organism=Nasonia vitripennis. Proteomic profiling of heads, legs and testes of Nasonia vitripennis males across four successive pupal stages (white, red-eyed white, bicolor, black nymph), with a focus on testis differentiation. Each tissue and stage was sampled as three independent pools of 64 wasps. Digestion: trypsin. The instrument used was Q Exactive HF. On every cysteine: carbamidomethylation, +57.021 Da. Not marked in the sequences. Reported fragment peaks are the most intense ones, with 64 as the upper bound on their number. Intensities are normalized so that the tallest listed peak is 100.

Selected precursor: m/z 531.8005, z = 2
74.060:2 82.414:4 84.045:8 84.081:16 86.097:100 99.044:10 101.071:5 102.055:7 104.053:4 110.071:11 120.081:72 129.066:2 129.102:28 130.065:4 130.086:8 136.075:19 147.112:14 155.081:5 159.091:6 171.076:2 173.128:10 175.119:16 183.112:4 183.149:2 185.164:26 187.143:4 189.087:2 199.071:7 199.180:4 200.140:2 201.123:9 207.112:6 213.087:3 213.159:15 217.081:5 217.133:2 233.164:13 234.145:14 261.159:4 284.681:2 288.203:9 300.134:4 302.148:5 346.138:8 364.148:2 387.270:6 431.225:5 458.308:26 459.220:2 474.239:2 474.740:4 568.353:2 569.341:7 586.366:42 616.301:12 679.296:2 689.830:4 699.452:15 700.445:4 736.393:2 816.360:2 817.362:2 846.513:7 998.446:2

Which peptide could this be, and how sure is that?
ESFIQAVLR (very strong)

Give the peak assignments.
E-H2O immonium (84.045), L/I immonium (86.097), Q immonium (101.071), a1 (102.055), F immonium (120.081), y1 (175.119), VL-CO internal (185.164), a2 (189.087), b2-H2O (199.071), VL internal (213.159), b2 (217.081), FI-CO internal (233.164), FI internal (261.159), y2 (288.203), b3-H2O (346.138), b3 (364.148), y3 (387.270), y4 (458.308), b4-H2O (459.220), y5-NH3 (569.341), y5 (586.366), y6 (699.452), y7 (846.513)